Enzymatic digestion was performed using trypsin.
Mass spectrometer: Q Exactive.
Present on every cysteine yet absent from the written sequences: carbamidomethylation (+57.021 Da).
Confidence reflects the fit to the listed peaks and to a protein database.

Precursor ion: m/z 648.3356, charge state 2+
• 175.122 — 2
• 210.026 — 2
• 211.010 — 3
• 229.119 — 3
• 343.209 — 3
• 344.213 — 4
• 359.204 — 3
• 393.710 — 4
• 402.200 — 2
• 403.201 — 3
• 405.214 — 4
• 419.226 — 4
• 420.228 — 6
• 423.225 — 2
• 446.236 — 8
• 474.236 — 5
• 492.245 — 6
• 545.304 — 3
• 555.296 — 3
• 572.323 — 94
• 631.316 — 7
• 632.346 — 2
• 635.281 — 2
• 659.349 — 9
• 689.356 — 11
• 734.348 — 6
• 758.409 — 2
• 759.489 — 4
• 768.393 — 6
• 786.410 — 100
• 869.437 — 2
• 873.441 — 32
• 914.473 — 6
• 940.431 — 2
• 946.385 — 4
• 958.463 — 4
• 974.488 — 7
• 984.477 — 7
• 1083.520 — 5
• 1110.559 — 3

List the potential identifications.
1) [Gln->pyro-Glu]-QPLTSPGSVSPSR (confident, 99%)

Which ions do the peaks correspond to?
y8 786.410, y9 873.441, y7 689.356, y4 446.236, y10 974.488, b5-H2O 492.245, y8-H2O 768.393, y8 2+ 393.710, b4-H2O 405.214, y3 359.204, y5 545.304, b4 423.225, y1 175.122

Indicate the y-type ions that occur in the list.
y1, y3, y4, y5, y7, y8, y9 and y10.

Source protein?
Dematin (DMTN, Q08495), residues 7 to 19.

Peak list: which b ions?
b4.

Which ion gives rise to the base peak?
Assignment for m/z 786.410: y8, i.e. the last 8 residues (PGSVSPSR), charge 1+.